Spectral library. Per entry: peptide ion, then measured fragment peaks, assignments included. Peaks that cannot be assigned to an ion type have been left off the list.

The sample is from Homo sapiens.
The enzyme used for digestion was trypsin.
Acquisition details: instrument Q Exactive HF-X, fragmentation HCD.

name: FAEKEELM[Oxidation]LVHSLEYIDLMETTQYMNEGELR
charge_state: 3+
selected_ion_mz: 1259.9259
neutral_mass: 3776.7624
mass: [288.202, 348.153, 474.264, 603.308, 717.353, 734.331, 836.916, 837.413, 848.392, 918.445, 1011.457, 1032.500, 1033.001, 1089.027, 1089.548, 1107.530, 1139.513, 1206.591, 1240.558, 1341.608, 1470.656, 1601.701, 1714.749, 1829.783]
i: [450, 182, 482, 225, 543, 174, 461, 607, 787, 458, 999, 679, 990, 217, 480, 199, 674, 323, 726, 923, 777, 517, 240, 310]
ion: ["y2", "b3", "y4", "y5", "y6", "b6", "b14 2+", "b14 2+ 13C", "y7", "b15 2+", "y8", "b17 2+", "b17 2+ 13C", "b18 2+", "b9-H2O", "b9", "y9", "b10", "y10", "y11", "y12", "y13", "y14", "y15"]
Certainty: 99%